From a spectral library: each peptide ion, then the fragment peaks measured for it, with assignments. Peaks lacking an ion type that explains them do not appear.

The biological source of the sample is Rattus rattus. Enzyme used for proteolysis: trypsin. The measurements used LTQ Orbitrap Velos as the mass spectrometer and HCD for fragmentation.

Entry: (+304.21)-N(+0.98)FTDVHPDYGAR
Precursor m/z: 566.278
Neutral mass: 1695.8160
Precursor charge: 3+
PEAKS
'678.32' '1.000' [y6]
'783.38' '0.551' [b4]
'110.07' '0.491' [immonium H]
'466.24' '0.414' [y4]
'882.45' '0.309' [b5]
'420.24' '0.270' [b1]
'237.13' '0.143' [int VH]
'408.19' '0.118' [y7++]
'339.66' '0.106' [y6++]
'815.38' '0.095' [y7]
'581.27' '0.091' [y5]
'175.12' '0.081' [y1]
'399.19' '0.060' [y7-H2O++]
'136.08' '0.056' [immonium Y]
'457.73' '0.052' [y8++]
'510.26' '0.044' [b6++]
'854.45' '0.036' [a5]
'305.21' '0.036' [cleaved tag]
'639.30' '0.034' [y11++]
'213.09' '0.032' [int PD]
'209.14' '0.029' [int VH-CO]
'661.29' '0.027' [y6-NH3]
'668.35' '0.026' [b3]
'914.44' '0.025' [y8]
'765.37' '0.023' [b4-H2O]
'1019.51' '0.022' [b6]
'449.21' '0.022' [y4-NH3]
'158.09' '0.022' [y1-NH3]
How sure: very high, 99%

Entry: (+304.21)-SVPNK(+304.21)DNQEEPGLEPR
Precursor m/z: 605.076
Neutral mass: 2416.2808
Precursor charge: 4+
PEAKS
'668.37' '1.000' [y6]
'272.17' '0.634' [y2]
'392.24' '0.420' [b1]
'491.31' '0.384' [b2]
'571.32' '0.261' [y5]
'334.69' '0.260' [y6++]
'473.30' '0.239' [b2-H2O]
'875.46' '0.153' [b10++]
'255.15' '0.145' [y2-NH3]
'463.31' '0.141' [a2]
'175.12' '0.136' [y1]
'625.37' '0.122' [b6++]
'797.42' '0.121' [y7]
'397.21' '0.118' [int EPGL]
'567.86' '0.113' [b5++]
'102.06' '0.098' [immonium E]
'305.21' '0.094' [cleaved tag]
'212.10' '0.089' [int PN]
'926.46' '0.083' [y8]
'682.39' '0.078' [b7++]
'155.08' '0.074' [int PG]
'759.42' '0.069' [int PNK(+304.21)D]
'268.16' '0.061' [int PGL]
'746.42' '0.052' [b8++]
'625.86' '0.052' [b6++ iso1]
'514.30' '0.050' [y4]
'401.21' '0.046' [y3]
'873.46' '0.041' [int PNK(+304.21)DN]
'101.07' '0.034' [immonium Q]
'158.09' '0.032' [y1-NH3]
'258.11' '0.031' [int QE]
'240.10' '0.030' [int QE-H2O]
'779.40' '0.030' [y7-H2O]
'702.42' '0.030' [b4]
How sure: very high, 99%